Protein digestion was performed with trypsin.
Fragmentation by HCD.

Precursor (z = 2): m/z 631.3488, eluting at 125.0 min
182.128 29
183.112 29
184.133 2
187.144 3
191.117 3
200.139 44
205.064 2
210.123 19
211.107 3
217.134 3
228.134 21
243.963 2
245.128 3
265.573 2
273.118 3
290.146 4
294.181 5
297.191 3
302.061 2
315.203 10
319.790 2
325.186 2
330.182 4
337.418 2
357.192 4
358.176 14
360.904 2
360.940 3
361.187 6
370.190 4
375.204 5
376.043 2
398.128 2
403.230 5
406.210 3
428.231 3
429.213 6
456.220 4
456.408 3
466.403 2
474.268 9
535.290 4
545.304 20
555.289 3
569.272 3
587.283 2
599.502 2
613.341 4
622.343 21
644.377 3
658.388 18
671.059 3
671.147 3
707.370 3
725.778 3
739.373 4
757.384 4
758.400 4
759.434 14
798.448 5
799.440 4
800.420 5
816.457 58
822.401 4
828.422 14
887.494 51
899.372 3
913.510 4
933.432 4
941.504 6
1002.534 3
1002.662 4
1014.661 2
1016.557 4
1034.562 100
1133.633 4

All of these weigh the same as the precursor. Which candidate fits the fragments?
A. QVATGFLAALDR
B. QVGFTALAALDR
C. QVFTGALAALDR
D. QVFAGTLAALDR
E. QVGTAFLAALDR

D: QVFAGTLAALDR.

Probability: 99%
What each peak is:
a2	200.14
b2-H2O	210.12
b2-NH3	211.11
b2	228.13
y2-NH3	273.12
y2	290.15
b3-H2O	357.19
b3-NH3	358.18
b3	375.20
y3	403.23
b4-H2O	428.23
b4-NH3	429.21
y4	474.27
y5	545.30
b6-NH3	587.28
parent-H2O 2+	622.34
y6	658.39
y7	759.43
y8-H2O	798.45
y8	816.46
y9	887.49
y10-H2O	1016.56
y10	1034.56
y11	1133.63
Likely also present: RPSDVTTAIQDATGM(+15.99)ALK, charge 3, m/z 630.99; its peaks: b4 456.22, y5 535.29, b5 555.29, y7 707.37, b7 757.38, y8 822.40, b8 828.42, b9 941.50